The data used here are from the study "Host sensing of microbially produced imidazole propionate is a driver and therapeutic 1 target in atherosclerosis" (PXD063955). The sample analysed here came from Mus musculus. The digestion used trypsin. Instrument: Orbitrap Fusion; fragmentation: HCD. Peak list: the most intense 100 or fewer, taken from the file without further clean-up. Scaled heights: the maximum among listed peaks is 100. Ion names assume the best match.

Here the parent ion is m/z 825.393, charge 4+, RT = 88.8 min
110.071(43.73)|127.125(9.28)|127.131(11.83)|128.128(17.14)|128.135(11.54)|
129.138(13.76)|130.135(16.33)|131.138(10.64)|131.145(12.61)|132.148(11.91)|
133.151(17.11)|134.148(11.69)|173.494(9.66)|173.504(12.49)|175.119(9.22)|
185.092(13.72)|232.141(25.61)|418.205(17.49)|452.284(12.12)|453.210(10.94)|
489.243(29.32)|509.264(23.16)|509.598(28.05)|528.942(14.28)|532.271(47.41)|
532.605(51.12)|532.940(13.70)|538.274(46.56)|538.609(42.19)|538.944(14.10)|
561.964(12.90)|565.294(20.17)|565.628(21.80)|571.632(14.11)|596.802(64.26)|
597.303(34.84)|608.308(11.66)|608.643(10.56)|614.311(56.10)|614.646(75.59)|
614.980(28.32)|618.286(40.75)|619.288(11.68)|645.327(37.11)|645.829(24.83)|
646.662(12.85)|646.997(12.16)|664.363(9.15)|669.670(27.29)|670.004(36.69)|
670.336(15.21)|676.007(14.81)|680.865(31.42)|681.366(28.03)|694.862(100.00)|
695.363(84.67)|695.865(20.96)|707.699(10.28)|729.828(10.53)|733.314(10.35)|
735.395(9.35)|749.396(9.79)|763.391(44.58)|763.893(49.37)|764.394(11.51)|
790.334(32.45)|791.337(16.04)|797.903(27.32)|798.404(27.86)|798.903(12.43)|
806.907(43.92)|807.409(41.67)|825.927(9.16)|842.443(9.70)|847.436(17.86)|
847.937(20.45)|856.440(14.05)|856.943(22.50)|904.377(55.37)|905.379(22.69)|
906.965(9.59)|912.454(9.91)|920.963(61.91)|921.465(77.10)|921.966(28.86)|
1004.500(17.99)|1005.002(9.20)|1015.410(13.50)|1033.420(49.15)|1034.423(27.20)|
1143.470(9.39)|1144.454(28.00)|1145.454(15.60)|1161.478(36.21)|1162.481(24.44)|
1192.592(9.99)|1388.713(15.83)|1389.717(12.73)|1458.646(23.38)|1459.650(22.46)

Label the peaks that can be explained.
* 175.12 = y1 +R
* 232.14 = y2 +G
* 418.21 = y4 +GE
* 489.24 = y5 +A
* 618.29 = y6 +E
* 733.31 = y7 +D
* 790.33 = y8 +G
* 904.38 = y9 +N
* 1033.42 = y10 +E
* 1161.48 = y11 +Q
* 1458.65 = y14 +PSI
* 729.83 = y14^2+
* 452.28 = b1 +(+304.21)-F
* 664.36 = b3 +PD
* 1192.59 = b7
* 596.80 = b7^2+
* 645.33 = b8^2+ +P
* 1388.71 = b9 +V
* 694.86 = b9^2+
* 763.39 = b10^2+ +H
* 509.26 = b10^3+
* 806.91 = b11^2+ +S
* 538.27 = b11^3+
* 856.44 = b12^2+ +V
* 920.96 = b13^2+ +E
* 614.31 = b13^3+
* 646.66 = b14^3+ +P
* 1015.41 = y10-18
* 1143.47 = y11-18
* 1144.45 = y11-17
* 797.90 = b11-18^2+
* 847.44 = b12-18^2+
* 912.45 = b13-17^2+
* 1004.50 = b15-17^2+
* 185.09 = internal PS
* 453.21 = internal HSVE
* 110.07 = immonium H
* 127.13 = reporter ion
* 127.13 = reporter ion
* 128.13 = reporter ion
* 128.14 = reporter ion
* 129.14 = reporter ion
* 130.14 = reporter ion
* 131.14 = reporter ion
* 131.15 = reporter ion
* 132.15 = reporter ion
* 133.15 = reporter ion
* 134.15 = reporter ion
* 509.60 = b10^3+ isotope
* 538.61 = b11^3+ isotope
* 538.94 = b11^3+ 2nd isotope
* 597.30 = b7^2+ isotope
* 614.65 = b13^3+ isotope
* 614.98 = b13^3+ 2nd isotope
* 619.29 = y6 isotope
* 645.83 = b8^2+ isotope
* 647.00 = b14^3+ isotope
* 695.36 = b9^2+ isotope
* 695.87 = b9^2+ 2nd isotope
* 763.89 = b10^2+ isotope
* 764.39 = b10^2+ 2nd isotope
* 791.34 = y8 isotope
* 798.40 = b11-18^2+ isotope
* 798.90 = b11-18^2+ 2nd isotope
* 807.41 = b11^2+ isotope
* 847.94 = b12-18^2+ isotope
* 856.94 = b12^2+ isotope
* 905.38 = y9 isotope
* 921.47 = b13^2+ isotope
* 921.97 = b13^2+ 2nd isotope
* 1005.00 = b15-17^2+ isotope
* 1034.42 = y10 isotope
* 1145.45 = y11-17 isotope
* 1162.48 = y11 isotope
* 1389.72 = b9 isotope
* 1459.65 = y14 isotope

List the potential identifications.
(+304.21)-FPDREENPVHSVEPSIQENGDEAGEGR (confidence 99%)

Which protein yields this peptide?
Vigilin (Hdlbp, Q8VDJ3), residues 909 to 935.

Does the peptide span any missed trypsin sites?
Total missed: 1 (after R4).